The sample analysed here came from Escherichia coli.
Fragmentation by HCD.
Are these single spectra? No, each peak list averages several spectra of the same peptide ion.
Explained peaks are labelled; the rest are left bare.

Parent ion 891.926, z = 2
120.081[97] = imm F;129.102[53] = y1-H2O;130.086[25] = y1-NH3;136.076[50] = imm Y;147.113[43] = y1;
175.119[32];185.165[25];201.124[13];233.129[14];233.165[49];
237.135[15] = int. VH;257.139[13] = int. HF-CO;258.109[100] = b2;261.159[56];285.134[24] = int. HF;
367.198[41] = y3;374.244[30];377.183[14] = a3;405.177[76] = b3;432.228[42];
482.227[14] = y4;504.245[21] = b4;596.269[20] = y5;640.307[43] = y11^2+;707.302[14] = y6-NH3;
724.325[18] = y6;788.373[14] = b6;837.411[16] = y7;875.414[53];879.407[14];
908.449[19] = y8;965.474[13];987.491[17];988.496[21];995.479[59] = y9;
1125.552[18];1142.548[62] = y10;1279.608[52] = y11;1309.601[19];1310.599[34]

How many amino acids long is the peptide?
It contains 15 residues.

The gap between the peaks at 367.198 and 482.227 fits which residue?
Here the gap is 115.029, a match for aspartate (D) with its residue mass of 115.027.

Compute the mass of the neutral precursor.
The calculation (m/z − 1.00728) × 2 returns 1781.837 Da.

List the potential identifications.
{"[Carbamyl]-DVFVHFSAIQNDGYK": 0.99}

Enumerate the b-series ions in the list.
b2, b3, b4 and b6.

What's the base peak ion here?
m/z 258.109 is due to b2, that is, the first 2 residues (DV), charge 1+.

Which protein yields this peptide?
Cold shock protein CspA (cspA, P0A9X9), residues 29 to 43.

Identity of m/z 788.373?
m/z 788.373, ion b6, the first 6 residues (DVFVHF), charge 1+.